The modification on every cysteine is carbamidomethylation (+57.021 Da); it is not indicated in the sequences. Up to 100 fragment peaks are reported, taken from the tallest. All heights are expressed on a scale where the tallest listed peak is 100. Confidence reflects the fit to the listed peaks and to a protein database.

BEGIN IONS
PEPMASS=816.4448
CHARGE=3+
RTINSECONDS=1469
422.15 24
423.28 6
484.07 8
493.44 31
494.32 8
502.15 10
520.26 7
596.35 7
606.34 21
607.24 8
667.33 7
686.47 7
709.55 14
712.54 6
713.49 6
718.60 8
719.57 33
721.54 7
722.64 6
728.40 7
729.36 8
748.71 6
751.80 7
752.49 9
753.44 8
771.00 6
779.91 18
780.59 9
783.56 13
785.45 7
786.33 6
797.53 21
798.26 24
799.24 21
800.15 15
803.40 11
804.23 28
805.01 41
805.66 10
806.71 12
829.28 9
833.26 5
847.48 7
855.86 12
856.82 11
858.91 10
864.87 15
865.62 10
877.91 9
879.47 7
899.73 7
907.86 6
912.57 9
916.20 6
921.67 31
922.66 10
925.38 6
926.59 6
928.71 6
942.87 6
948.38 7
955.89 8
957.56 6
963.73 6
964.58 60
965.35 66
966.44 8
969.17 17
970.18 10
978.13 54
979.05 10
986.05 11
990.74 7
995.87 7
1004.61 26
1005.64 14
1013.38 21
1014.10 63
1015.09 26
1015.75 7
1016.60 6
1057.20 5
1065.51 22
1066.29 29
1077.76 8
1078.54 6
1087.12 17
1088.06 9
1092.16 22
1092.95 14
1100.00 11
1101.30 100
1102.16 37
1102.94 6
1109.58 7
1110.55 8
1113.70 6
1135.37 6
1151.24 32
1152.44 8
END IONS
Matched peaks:
422.15 → y3 +FQK
493.44 → y4 +A
606.34 → y5 +L
719.57 → y6 +L
1004.61 → y9 +DAV
752.49 → y14++
858.91 → y16++ +VI
916.20 → y17++ +D
964.58 → y18++ +P
1065.51 → y20++ +TT
1101.30 → y21++ +A
520.26 → b5
779.91 → b15++
864.87 → b17++ +AV
921.67 → b18++ +L
978.13 → b19++ +L
1087.12 → b21++ +AF
1151.24 → b22++ +Q
423.28 → y3 isotope
494.32 → y4 isotope
607.24 → y5 isotope
1005.64 → y9 isotope
Suggested sequence: VFATTPDVIGKDQADAVLLAFQK
P(correct): 99%
Other contenders: -
Chemical formula: C112H179N27O34
Calculated mass: 2446.3108 Da
Share of listed intensity explained: 37%
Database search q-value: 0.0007
Measured neutral mass: 2446.313 Da
Order not shown by the fragments: V1-F2, V8-I9, G10-A14, A16-V17

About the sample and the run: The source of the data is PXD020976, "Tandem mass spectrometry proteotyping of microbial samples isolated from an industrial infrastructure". Proteolytic enzyme: trypsin. MS instrument: LTQ Orbitrap. Fragment tolerance: 0.5 m/z.